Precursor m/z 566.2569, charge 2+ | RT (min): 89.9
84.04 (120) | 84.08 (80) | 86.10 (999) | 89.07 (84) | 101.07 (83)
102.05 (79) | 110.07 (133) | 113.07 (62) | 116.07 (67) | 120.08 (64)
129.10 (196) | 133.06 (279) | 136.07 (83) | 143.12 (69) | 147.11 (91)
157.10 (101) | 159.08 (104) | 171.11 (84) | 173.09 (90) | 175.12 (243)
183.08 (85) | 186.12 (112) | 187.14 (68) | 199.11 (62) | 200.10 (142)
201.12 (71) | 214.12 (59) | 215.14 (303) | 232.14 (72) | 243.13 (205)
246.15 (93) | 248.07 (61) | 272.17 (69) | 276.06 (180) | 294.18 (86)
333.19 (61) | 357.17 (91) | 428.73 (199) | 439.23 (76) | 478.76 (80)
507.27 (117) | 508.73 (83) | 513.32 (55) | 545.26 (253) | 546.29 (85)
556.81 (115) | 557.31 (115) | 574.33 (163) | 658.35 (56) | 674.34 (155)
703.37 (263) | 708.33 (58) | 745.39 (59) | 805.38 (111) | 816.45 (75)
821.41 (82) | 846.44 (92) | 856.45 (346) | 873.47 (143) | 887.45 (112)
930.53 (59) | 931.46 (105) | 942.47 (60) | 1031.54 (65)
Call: DC[Carbamidomethyl]PTLPDSAR
Assignment confidence: 0.99
Modified residues: carbamidomethylation on C2; Chemical formula: C45H74N14O18S; Precursor mass error: -3.0 ppm; Share of listed intensity explained: 31%; Peptide ends: one end was not made by the enzyme; Stretches of unproven order: D1-C2, P3-T4, P6-D7
Peak labels:
| m/z | ion |
|---|---|
| 86.10 | immonium L/I |
| 856.45 | y8 |
| 545.26 | y5 |
| 175.12 | y1 |
| 428.73 | y8²⁺ |
| 276.06 | b2 |
| 246.15 | y2 |
| 248.07 | a2 |
| 333.19 | y3 |
| 658.35 | y6 |

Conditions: The sample was digested using trypsin. These are HCD spectra acquired on Q Exactive.